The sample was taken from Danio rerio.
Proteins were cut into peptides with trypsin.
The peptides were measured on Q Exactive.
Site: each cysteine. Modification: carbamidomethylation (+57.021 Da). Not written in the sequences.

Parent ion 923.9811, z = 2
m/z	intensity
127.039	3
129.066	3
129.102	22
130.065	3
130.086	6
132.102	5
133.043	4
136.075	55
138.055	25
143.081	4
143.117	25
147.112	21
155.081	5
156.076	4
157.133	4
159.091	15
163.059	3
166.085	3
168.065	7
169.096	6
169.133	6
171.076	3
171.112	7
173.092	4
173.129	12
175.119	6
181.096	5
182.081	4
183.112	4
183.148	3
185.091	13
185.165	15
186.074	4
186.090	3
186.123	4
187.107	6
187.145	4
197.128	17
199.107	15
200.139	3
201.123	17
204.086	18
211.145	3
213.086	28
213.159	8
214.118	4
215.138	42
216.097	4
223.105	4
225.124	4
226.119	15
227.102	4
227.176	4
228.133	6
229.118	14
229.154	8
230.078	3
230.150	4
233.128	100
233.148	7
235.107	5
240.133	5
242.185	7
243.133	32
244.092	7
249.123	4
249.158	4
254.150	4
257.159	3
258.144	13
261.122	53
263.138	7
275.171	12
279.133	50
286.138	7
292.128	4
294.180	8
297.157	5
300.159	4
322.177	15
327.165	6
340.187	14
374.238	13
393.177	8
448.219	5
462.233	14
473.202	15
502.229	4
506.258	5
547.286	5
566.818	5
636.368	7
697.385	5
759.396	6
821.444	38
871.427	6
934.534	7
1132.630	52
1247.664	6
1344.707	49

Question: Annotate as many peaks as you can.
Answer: 147.11: y1 +K, 275.17: y2 +Q, 374.24: y3 +V, 636.37: y5 +YV, 821.44: y7 +GQ, 934.53: y8 +I, 1132.63: y10 +PT, 566.82: y10 2+, 1247.66: y11 +D, 1344.71: y12 +P, 243.13: b2 +EL, 340.19: b3 +P, 129.10: y1-H2O, 130.09: y1-NH3, 257.16: y2-H2O, 258.14: y2-NH3, 225.12: b2-H2O, 322.18: b3-H2O, 215.14: a2, 448.22: int. GQYV, 462.23: int. IGQY, 473.20: int. PYPD, 136.08: immonium Y

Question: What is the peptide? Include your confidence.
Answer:
* ELPYPDPTIGQYVVQK (prob. 99%)

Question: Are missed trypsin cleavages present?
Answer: Zero missed sites.